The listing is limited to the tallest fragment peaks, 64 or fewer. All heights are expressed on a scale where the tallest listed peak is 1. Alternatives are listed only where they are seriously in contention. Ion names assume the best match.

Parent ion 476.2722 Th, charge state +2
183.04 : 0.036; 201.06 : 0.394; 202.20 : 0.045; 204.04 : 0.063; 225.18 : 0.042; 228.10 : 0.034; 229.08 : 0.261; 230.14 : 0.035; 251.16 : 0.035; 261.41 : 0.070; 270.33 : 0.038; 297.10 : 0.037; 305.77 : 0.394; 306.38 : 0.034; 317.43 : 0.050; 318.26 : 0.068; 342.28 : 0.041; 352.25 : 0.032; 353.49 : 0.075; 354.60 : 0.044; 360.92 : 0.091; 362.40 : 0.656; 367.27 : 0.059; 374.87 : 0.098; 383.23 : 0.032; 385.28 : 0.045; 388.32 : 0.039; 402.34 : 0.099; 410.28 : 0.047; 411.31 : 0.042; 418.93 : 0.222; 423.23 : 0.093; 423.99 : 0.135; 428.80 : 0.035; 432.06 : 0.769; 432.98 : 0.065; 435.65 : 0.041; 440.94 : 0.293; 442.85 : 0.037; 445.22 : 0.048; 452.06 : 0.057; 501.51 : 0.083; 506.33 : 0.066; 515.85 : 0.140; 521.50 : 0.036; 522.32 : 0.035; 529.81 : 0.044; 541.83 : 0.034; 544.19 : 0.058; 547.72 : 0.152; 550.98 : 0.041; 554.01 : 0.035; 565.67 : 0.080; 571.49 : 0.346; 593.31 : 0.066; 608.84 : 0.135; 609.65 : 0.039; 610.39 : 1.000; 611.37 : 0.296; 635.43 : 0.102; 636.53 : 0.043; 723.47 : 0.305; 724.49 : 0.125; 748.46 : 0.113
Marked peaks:
* 201.06 = a2
* 204.04 = y2
* 229.08 = b2
* 305.77 = y5++
* 342.28 = b3
* 362.40 = y6++
* 374.87 = b6++
* 418.93 = y7++
* 432.06 = b7++
* 593.31 = y5-NH3
* 610.39 = y5
* 611.37 = y5 M+1
* 635.43 = b5
* 636.53 = b5 M+1
* 723.47 = y6
* 724.49 = y6 M+1
* 748.46 = b6
Plausible peptides: {"DLLHRINA": "99%"}
PTMs: none; Chemical formula: C41H70N14O12; Precursor error: +0.1 ppm; Cleavages seen: 6 of 7; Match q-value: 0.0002; Organism: Schizosaccharomyces pombe; Observed mass: 950.530 Da; Order taken from the database: H4-R5

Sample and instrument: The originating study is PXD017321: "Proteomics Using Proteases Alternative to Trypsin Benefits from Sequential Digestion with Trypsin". The biological material was derived from Schizosaccharomyces pombe OY26. Recorded for this sample: strain: oy26; material: whole cell lysate; extract: in-gel digest with AspN. Proteins were digested with Asp-N. Mass spectrometer LTQ Orbitrap Elite, fragmentation CID. Expect fragment mass errors of up to 0.5 m/z.